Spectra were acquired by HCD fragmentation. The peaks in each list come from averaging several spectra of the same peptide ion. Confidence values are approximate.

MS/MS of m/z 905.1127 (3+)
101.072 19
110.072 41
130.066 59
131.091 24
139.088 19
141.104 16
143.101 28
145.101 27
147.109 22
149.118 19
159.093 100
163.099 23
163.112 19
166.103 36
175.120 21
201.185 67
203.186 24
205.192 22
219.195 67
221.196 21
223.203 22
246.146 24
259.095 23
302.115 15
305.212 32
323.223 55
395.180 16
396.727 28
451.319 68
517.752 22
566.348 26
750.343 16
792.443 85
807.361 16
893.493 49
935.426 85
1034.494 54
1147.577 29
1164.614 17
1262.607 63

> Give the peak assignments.
y1 +K[iTRAQ8plex] (451.319), y2 +D (566.348), y4 +PE (792.443), y4^2 (396.727), y5 +T (893.493), y8 +GDV (1164.614), b4 (750.343), b5 +G (807.361), b6 +Q (935.426), b7 +V (1034.494), b8 +L (1147.577), b9 +D (1262.607), int. DW (302.115), imm Q (101.072), imm W (159.093), tag ion (305.212)

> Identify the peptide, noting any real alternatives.
  [iTRAQ8plex]-C[Pyro-carbamidomethyl]SQSGQVLDWTGDVTPEDK[iTRAQ8plex] [very high]